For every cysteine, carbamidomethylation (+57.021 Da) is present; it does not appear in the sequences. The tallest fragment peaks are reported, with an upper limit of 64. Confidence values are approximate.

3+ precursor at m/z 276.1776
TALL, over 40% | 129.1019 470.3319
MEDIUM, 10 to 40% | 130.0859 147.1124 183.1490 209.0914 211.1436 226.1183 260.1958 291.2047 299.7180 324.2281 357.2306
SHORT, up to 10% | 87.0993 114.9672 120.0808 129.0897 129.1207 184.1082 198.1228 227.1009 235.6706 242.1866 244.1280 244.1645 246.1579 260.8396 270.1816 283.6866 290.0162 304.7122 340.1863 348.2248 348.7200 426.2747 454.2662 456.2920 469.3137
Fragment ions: y1 +K = 147.1124, y2 +L = 260.1958, y4 +LP = 470.3319, y4^2+ = 235.6706, y1-18 = 129.1019, y1-17 = 130.0859, y2-18 = 242.1866, internal-LPL = 324.2281
Peptide: KMPLPLK - more likely than not

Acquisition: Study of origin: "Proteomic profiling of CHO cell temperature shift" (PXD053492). The sample is from Cricetulus griseus. Experimental condition: strain: CHO-K1 (monoclonal antibody producing); material: cells; medium: SFM-II; treatment: temperature shift to 31 °C. Proteins were cut into peptides with trypsin. The measurements used Orbitrap Eclipse as the mass spectrometer and HCD for fragmentation.